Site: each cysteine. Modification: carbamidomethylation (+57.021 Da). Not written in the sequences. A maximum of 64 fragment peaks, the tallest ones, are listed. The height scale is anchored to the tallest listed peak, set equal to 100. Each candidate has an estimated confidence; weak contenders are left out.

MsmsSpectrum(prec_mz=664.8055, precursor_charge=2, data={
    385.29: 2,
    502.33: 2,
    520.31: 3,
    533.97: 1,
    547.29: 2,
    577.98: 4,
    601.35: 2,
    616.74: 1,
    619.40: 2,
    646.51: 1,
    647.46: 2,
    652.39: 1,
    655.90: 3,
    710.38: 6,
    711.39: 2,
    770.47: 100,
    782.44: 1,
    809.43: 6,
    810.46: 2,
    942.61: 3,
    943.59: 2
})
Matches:
  GTFDVVYDNNGK, probable
PTMs: none | Chemical formula: C58H85N15O21 | Precursor error: -6.0 ppm | Explained intensity: 21% | Backbone bonds with an ion: 3 of 11 | Neutral mass: 1327.596 Da | Order not fixed by the main ion series: G1-V5, D8-K12
Annotation: 547.29 -> y5+, 710.38 -> y6+, 809.43 -> y7+, 520.31 -> b5+, 619.40 -> b6+, 782.44 -> b7+, 502.33 -> b5-H2O+, 601.35 -> b6-H2O+, 655.90 -> parent-H2O++, 711.39 -> y6+ 13C, 810.46 -> y7+ 13C

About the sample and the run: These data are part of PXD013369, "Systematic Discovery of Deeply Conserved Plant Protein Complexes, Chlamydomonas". The specimen is from Chlamydomonas reinhardtii. Recorded for this sample: run type: fraction series; strain: UTEX 2337 (cell wall-less); material: whole cells; extract: nuclear extract (CelLytic PN kit); method: size exclusion fractionation (BioSep-SEC-s4000), Orbitrap Fusion; fraction: 34. The sample was digested using trypsin. Low-resolution MS/MS; allow 0.5 m/z on fragment masses.